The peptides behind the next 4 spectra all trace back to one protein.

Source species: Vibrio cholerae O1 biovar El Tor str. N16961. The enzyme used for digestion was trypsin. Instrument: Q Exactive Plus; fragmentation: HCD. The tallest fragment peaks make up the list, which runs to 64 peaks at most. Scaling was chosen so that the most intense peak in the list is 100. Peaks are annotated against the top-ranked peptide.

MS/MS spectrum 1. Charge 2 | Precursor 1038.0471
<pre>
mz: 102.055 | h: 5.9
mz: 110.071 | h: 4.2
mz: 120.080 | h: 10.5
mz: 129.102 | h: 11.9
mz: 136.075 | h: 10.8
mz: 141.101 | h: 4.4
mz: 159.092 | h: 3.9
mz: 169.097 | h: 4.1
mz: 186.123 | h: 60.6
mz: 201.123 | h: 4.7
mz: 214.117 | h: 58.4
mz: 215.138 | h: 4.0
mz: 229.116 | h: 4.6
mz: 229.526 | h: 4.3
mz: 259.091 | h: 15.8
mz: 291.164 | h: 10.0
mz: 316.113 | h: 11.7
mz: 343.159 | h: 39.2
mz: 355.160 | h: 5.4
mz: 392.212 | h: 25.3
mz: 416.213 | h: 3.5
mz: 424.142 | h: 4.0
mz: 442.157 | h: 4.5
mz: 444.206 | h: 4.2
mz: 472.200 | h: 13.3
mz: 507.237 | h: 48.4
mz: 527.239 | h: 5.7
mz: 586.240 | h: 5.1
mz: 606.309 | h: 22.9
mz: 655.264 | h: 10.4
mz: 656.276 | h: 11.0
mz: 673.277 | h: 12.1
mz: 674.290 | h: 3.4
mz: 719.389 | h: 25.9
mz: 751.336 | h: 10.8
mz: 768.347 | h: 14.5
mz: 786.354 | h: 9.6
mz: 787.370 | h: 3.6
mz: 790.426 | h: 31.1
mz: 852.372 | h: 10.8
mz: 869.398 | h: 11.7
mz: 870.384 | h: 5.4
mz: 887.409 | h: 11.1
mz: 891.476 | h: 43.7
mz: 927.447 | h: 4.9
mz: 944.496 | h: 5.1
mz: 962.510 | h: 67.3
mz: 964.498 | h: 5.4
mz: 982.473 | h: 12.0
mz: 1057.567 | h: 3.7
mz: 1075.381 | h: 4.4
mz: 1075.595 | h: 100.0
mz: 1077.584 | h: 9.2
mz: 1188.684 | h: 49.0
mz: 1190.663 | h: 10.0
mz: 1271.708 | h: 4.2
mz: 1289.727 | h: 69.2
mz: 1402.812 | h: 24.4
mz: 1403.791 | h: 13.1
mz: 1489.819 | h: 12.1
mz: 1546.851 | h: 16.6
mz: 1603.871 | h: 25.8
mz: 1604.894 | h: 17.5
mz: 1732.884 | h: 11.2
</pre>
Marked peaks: y(3) +GSK (291.164), y(4) +T (392.212), y(5) +D (507.237), y(6) +V (606.309), y(7) +L (719.389), y(8) +A (790.426), y(9) +T (891.476), y(10) +A (962.510), y(11) +I (1075.595), y(12) +I (1188.684), y(13) +T (1289.727), y(14) +L (1402.812), y(15) +S (1489.819), y(16) +G (1546.851), y(17) +G (1603.871), b(2) +NV (214.117), b(3) +E (343.159), b(4) +E (472.200), b(6) +GG (586.240), b(7) +S (673.277), b(8) +L (786.354), b(9) +T (887.409), y(1)-H2O (129.102), y(10)-H2O (944.496), y(11)-H2O (1057.567), y(13)-H2O (1271.708), b(7)-H2O (655.264), b(8)-H2O (768.347), b(9)-H2O (869.398), b(9)-NH3 (870.384), b(10)-H2O (982.473), a(2) (186.123), a(4) (444.206), internal SL (201.123), internal LT (215.138), internal VE (229.116), internal EE (259.091), internal EEG (316.113), imm. E (102.055)
First choice: NVEEGGSLTIIATALVDTGSK
Probability correct: 99%
Other possibilities: -

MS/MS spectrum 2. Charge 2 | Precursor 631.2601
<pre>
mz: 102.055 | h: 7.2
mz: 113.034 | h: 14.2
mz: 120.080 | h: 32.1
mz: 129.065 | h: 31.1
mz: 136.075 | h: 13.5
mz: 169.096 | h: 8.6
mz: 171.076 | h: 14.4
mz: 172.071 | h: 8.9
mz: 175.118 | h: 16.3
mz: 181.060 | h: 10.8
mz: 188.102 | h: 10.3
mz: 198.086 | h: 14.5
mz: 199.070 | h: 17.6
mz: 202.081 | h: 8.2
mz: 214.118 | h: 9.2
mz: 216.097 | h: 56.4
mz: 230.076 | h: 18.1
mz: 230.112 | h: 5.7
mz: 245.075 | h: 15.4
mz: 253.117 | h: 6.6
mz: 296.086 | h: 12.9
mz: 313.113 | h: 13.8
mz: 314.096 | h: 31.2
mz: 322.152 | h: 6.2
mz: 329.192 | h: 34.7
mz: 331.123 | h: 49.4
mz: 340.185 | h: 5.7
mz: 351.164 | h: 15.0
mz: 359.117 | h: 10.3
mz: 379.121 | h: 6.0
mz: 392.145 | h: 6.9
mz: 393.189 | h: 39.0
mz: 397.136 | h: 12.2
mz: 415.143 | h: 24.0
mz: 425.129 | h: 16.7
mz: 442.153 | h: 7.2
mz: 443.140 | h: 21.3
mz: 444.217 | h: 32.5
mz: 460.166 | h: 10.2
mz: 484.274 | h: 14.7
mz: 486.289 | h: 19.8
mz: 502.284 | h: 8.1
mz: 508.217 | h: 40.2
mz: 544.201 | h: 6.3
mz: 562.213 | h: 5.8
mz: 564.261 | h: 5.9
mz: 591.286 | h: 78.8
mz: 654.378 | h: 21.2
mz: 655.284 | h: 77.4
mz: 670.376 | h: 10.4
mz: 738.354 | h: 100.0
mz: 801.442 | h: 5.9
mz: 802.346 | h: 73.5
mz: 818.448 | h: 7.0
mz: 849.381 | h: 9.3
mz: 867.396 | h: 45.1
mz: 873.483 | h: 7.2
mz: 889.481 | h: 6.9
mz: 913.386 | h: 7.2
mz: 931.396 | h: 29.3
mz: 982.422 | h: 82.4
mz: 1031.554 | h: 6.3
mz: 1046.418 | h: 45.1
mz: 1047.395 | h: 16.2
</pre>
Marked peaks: y(1) +R (175.118), y(2) +M[Oxidation] (322.152), y(3) +A (393.189), y(4) +D (508.217), y(5) +F (655.284), y(6) +F (802.346), y(7) +E (931.396), y(8) +D (1046.418), b(2) +TN (216.097), b(3) +D (331.123), b(4) +E (460.166), y(3)-CH4SO (329.192), y(4)-CH4SO (444.217), y(5)-CH4SO (591.286), y(6)-CH4SO (738.354), y(7)-CH4SO (867.396), y(7)-H2O (913.386), y(8)-CH4SO (982.422), b(2)-H2O (198.086), b(2)-NH3 (199.070), b(3)-H2O (313.113), b(3)-NH3 (314.096), b(4)-H2O (442.153), b(4)-NH3 (443.140), a(2) (188.102), internal ND-CO (202.081), internal ND (230.076), internal DE (245.075), internal NDE (359.117), internal DEF (392.145), imm. E (102.055), imm. F (120.080)
First choice: TNDEFFDAM[Oxidation]R
Probability correct: 99%
Other possibilities: -

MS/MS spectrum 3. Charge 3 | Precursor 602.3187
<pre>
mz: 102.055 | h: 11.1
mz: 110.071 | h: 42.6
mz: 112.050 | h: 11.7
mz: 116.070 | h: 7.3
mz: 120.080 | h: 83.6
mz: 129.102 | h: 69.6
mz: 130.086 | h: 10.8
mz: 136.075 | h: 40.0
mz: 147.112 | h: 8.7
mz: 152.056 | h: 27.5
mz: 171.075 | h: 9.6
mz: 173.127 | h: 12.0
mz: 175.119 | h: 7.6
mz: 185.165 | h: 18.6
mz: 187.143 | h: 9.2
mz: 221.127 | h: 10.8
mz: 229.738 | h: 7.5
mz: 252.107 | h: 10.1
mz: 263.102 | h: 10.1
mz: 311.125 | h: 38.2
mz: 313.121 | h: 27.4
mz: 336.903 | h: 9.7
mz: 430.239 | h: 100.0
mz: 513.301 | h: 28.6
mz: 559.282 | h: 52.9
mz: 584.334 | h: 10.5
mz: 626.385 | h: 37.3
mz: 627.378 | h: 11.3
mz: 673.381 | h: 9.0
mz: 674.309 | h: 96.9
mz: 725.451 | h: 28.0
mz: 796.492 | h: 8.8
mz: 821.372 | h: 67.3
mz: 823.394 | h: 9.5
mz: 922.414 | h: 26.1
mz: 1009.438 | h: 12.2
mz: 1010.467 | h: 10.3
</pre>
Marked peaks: y(1) +R (175.119), y(4) +PAS (430.239), y(5) +E (559.282), y(6) +D (674.309), y(7) +F (821.372), y(8) +T (922.414), b(6) (626.385), b(7) +V (725.451), b(8) +A (796.492), a(2) (185.165), internal FD (263.102), imm. E (102.055), imm. F (120.080)
First choice: LVKGEVVASTFDEPASR
Probability correct: 99%
Other possibilities: -

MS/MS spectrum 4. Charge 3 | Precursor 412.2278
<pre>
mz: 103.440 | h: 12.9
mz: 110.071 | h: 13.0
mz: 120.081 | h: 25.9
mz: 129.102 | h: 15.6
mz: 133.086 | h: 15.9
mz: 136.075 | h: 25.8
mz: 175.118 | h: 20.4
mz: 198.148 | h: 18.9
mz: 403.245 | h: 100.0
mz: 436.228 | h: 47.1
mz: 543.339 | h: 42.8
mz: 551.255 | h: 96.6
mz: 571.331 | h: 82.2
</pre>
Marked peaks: y(1) +R (175.118), y(3) +FN (436.228), y(4) +D (551.255), b(3) +RVF (403.245), b(5) +PA (571.331), b(2)-NH3 2+ (120.081), a(5) (543.339)
First choice: RVFPAIDFNR
Probability correct: 99%
Other possibilities: -

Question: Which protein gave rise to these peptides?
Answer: Transcription termination factor Rho (rho, Q9KV50).

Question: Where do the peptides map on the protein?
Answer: LVKGEVVASTFDEPASR (222-238), NVEEGGSLTIIATALVDTGSK (306-326), RVFPAIDFNR (353-362), TNDEFFDAMR (408-417).

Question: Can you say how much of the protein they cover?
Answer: They cover 14% of the protein, 58 of its 419 residues.